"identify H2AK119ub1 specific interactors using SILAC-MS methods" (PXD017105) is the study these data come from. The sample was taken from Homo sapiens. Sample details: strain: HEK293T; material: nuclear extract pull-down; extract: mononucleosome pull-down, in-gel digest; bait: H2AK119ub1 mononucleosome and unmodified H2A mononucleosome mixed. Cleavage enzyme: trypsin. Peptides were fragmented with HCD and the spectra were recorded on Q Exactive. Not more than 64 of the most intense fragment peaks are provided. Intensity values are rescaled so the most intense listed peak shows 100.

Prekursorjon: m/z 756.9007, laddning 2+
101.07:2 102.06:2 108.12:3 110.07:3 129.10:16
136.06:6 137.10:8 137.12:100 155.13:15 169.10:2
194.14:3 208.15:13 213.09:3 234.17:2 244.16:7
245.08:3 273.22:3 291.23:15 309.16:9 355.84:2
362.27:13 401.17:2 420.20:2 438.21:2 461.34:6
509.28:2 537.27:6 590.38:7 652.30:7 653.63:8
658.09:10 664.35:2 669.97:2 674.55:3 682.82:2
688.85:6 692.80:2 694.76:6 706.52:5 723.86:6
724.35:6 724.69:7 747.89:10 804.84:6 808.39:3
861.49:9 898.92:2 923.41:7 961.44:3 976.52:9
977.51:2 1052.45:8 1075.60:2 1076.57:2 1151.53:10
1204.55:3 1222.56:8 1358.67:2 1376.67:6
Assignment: K(+8)GDEVDGVDEVAK(+8)K(+8) (prob. 99%)
Chemical formula: C44[13C]18H105N11[15N]6O25; Precursor mass error: -1.7 ppm; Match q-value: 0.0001; From protein: Poly [ADP-ribose] polymerase 1 (PARP1, P09874); Residues: 209-222; Organism: Homo sapiens; Observed mass: 1511.787 Da; Order taken from the database: G7-V8
Peak labels: imm E 102.06, y1-H2O+ 137.12, y1+ 155.13, b2+ 194.14, y2-H2O+ 273.22, y2+ 291.23, b3+ 309.16, y3+ 362.27, internal GDEV 401.17, b4-H2O+ 420.20, b4+ 438.21, y4+ 461.34, a5+ 509.28, b5+ 537.27, y5+ 590.38, b6+ 652.30, y13++ 688.85, p-H2O++ 747.89, b8+ 808.39, y8+ 861.49, b9+ 923.41, y9+ 976.52, b10+ 1052.45, y10+ 1075.60, b11+ 1151.53, b12-H2O+ 1204.55, b12+ 1222.56, b13+ 1358.67, y13+ 1376.67